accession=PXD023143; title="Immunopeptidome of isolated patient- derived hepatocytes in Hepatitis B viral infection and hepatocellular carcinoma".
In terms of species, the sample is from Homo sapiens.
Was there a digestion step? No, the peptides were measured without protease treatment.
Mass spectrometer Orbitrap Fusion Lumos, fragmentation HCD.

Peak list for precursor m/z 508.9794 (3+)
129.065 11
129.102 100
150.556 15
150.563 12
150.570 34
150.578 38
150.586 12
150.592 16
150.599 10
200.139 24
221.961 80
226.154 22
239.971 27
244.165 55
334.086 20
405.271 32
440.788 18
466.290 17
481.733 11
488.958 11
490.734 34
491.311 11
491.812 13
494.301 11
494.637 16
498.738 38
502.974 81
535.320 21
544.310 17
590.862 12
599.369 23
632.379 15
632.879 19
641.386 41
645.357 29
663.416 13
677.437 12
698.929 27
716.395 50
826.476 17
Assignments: 244.165 -> y2 +PK | 544.310 -> y6 | 645.357 -> y7 +T | 716.395 -> y8 +A | 535.320 -> y11++ +PKK | 599.369 -> y12++ +K | 663.416 -> y13++ +K | 698.929 -> y14++ +A | 466.290 -> y14+++ | 129.065 -> b2 +GA | 405.271 -> b8++ | 440.788 -> b9++ +A | 491.311 -> b10++ +T | 590.862 -> b13++ +GAA | 641.386 -> b14++ +T | 129.102 -> y1-H2O | 226.154 -> y2-H2O | 826.476 -> y9-H2O | 632.379 -> b14-H2O++ | 632.879 -> b14-NH3++ | 502.974 -> precursor-H2O+++ | 200.139 -> int. AK | 491.812 -> b10++ 13C
ID: GAAKKPKKATGAATPK, 99%
Modified residues: none
Chemical formula: C67H121N21O19
Intensity explained: 63%
Protein's organism: Homo sapiens
Residues the ladder does not order: G1-A2, P6-K8, G11-A13, P15-K16